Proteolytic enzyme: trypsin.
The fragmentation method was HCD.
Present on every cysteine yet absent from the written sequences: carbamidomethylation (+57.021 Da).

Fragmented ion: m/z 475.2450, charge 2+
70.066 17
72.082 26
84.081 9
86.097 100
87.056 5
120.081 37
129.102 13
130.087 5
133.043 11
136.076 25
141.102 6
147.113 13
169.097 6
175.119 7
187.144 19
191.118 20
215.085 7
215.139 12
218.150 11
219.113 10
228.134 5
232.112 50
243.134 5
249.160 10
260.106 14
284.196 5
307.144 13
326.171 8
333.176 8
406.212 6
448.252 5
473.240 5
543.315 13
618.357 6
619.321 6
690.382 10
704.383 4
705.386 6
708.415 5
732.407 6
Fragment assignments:
mz,ion
147.11,y1
218.15,y2
333.18,y3
543.32,y5
690.38,y6
260.11,b2
129.10,y1-H2O
130.09,y1-NH3
133.04,a1
232.11,a2
326.17,int(PID)
473.24,int(FPID)
70.07,imm P
72.08,imm V
84.08,imm K-NH3
86.10,imm L/I
120.08,imm F
Plausible peptides:
1. CVFPIDAK: 99%
Chemical formula: C43H68N10O12S
Monoisotopic mass: 948.4739 Da
Cleavages seen: 5 of 7
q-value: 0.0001
Precursor neutral mass: 948.475 Da
Order not fixed by the main ion series: C1-V2, P4-I5